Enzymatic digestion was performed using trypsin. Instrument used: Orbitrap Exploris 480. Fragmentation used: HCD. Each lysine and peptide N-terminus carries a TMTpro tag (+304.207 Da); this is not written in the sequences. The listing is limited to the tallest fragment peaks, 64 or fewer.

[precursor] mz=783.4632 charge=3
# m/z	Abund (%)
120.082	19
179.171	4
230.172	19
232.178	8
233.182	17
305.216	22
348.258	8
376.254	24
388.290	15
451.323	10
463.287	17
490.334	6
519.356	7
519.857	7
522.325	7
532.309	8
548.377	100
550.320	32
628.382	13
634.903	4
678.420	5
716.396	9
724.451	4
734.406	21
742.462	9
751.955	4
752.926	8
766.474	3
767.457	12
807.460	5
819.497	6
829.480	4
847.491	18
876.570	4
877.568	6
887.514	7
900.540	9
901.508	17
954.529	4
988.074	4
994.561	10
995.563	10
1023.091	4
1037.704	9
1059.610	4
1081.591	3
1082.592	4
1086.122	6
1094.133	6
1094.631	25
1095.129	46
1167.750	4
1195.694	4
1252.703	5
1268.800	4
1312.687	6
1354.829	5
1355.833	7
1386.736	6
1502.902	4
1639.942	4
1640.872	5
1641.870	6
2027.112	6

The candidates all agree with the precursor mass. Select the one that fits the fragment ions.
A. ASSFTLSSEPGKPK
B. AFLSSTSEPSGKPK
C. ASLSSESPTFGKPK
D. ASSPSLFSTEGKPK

D, peptide ASSPSLFSTEGKPK.

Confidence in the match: 99%
Peak labels:
  451.32 y(1)
  548.38 y(2)
  1037.70 y(4)
  519.36 y(4)++
  1354.83 y(7)
  376.25 b(1)
  463.29 b(2)
  550.32 b(3)
  734.41 b(5)
  847.49 b(6)
  994.56 b(7)
  1081.59 b(8)
  532.31 b(3)-H2O
  716.40 b(5)-H2O
  829.48 b(6)-H2O
  348.26 a(1)
  522.33 a(3)
  819.50 a(6)
  490.33 internal GK
  120.08 F immonium
  305.22 whole tag
  519.86 y(4)++ iso1
  995.56 b(7) iso1
  1082.59 b(8) iso1
  1355.83 y(7) iso1